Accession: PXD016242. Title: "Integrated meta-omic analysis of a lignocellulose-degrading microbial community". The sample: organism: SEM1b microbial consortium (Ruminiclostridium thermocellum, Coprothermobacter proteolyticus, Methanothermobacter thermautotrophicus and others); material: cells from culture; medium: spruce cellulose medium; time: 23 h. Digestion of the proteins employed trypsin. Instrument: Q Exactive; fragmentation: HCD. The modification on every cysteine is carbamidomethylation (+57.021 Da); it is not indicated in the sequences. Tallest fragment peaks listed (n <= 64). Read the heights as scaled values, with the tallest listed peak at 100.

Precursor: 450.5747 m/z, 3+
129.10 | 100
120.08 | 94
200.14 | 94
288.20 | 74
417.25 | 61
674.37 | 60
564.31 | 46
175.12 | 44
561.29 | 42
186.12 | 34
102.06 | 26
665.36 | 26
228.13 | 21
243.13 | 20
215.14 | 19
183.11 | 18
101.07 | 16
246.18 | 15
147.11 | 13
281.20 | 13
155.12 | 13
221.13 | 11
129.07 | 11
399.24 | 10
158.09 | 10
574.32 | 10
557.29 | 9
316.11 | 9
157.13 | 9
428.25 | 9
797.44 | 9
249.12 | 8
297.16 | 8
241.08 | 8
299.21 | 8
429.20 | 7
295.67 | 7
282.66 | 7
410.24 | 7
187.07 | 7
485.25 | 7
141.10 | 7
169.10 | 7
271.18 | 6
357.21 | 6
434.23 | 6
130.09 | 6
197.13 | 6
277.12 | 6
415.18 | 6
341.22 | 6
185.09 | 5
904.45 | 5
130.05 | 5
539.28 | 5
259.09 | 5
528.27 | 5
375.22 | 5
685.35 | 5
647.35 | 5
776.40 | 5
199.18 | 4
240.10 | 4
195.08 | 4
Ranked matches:
1) GKLEEQTFEIR (0.99)
Chemical formula: C59H96N16O20
Theoretical neutral mass: 1348.6987 Da
Precursor error: +2.7 ppm
Bond coverage: 9 of 10
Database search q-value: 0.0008
Protein: Succinyl-diaminopimelate desuccinylase (COPRO5265_1515, B5Y693)
Location: 192-202
Residues whose order the peaks leave open: G1-K2
Explained peaks:
129.10 | 100 ?
120.08 | 94 imm F
200.14 | 94 ?
288.20 | 74 y2
417.25 | 61 y3
674.37 | 60 ?
564.31 | 46 y4
175.12 | 44 y1
561.29 | 42 ?
186.12 | 34 b2
102.06 | 26 imm E
665.36 | 26 y5
228.13 | 21 ?
243.13 | 20 int LE
215.14 | 19 int LE-CO
183.11 | 18 ?
101.07 | 16 imm Q
246.18 | 15 ?
147.11 | 13 ?
281.20 | 13 b3-H2O
155.12 | 13 ?
221.13 | 11 int TF-CO
129.07 | 11 ?
399.24 | 10 y3-H2O
158.09 | 10 y1-NH3
574.32 | 10 ?
557.29 | 9 b5
316.11 | 9 ?
157.13 | 9 ?
428.25 | 9 b4
797.44 | 9 ?
249.12 | 8 int TF
297.16 | 8 ?
241.08 | 8 int EE-H2O
299.21 | 8 b3
429.20 | 7 ?
295.67 | 7 ?
282.66 | 7 y4²⁺
410.24 | 7 b4-H2O
187.07 | 7 ?
485.25 | 7 ?
141.10 | 7 b3-H2O²⁺
169.10 | 7 b2-NH3
271.18 | 6 y2-NH3
357.21 | 6 ?
434.23 | 6 ?
130.09 | 6 ?
197.13 | 6 ?
277.12 | 6 int FE
415.18 | 6 ?
341.22 | 6 ?
185.09 | 5 ?
904.45 | 5 y7-H2O
130.05 | 5 ?
539.28 | 5 b5-H2O
259.09 | 5 int EE
528.27 | 5 ?
375.22 | 5 ?
685.35 | 5 b6
647.35 | 5 y5-H2O
776.40 | 5 y6-NH3
199.18 | 4 ?
240.10 | 4 ?
195.08 | 4 ?